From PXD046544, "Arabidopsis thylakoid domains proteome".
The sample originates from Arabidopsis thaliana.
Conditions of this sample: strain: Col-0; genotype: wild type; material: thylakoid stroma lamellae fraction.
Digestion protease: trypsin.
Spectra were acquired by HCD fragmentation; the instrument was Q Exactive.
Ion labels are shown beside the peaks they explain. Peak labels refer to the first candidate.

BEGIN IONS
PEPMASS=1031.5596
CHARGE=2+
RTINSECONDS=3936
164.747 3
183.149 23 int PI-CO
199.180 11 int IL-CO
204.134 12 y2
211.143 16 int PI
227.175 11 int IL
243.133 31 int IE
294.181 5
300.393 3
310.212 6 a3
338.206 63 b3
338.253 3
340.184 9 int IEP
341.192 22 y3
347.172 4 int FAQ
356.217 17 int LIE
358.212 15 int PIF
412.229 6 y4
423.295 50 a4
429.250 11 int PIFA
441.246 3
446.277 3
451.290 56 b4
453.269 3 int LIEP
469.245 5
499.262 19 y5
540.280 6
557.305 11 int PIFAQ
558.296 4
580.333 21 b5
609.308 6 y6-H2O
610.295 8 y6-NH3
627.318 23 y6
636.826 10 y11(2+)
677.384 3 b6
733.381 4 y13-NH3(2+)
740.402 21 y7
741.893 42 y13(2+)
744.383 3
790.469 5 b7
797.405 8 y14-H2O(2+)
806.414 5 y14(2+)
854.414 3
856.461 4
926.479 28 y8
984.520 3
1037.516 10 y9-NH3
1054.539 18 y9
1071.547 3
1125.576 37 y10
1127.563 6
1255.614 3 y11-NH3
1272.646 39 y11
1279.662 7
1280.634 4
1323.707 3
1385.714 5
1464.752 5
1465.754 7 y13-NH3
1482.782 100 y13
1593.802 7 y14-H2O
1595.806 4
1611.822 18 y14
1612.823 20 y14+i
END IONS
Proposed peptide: [Gln->pyro-Glu]-QILIEPIFAQWIQSAHGK (confidence 99%)
Mods: cyclisation to pyroglutamate on the N-terminus
Chemical formula: C98H148N24O25
Calculated mass: 2061.1047 Da
Intensity explained: 91%
Order taken from the database: Q1-L3, G17-K18